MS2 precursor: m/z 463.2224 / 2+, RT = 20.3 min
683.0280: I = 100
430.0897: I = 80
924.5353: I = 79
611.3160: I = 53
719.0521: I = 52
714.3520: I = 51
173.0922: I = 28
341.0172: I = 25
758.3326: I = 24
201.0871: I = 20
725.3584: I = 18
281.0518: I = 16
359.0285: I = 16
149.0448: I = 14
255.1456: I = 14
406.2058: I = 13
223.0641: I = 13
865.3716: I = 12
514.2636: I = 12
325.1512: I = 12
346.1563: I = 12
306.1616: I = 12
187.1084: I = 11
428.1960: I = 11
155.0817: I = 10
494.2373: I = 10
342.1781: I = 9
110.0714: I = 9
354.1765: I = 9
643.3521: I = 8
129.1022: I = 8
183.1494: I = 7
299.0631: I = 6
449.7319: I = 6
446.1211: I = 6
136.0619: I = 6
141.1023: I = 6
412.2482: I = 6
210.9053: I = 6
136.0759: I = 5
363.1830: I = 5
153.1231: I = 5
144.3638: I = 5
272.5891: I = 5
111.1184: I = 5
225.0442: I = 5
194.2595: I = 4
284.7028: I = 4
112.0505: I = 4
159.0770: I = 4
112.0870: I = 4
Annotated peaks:
611.32,y6
173.09,a2
201.09,b2
725.36,y7
255.15,y2
514.26,y5
306.16,y6^2+
494.24,internal-PTASH
342.18,y3
110.07,immonium H
354.18,y7-18^2+
363.18,y7^2+
Proposed sequence: AENPTASHV (0.99)
PTMs: none
Calculated mass: 924.4301 Da
Share of listed intensity explained: 23%
Backbone bonds with an ion: 5 of 8
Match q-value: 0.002
Order taken from the database: A1-E2, T5-A6, H8-V9

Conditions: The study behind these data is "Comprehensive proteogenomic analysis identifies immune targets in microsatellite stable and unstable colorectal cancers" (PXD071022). Sampled organism(s): Homo sapiens. Sample details: material: primary tumor tissue (large intestine); clinical group: mucinous adenocarcinoma; extract: HLA class I peptides (W6/32 immunoprecipitation). The peptides under study were measured in the absence of a protease digestion step. Instrument: Orbitrap Ascend.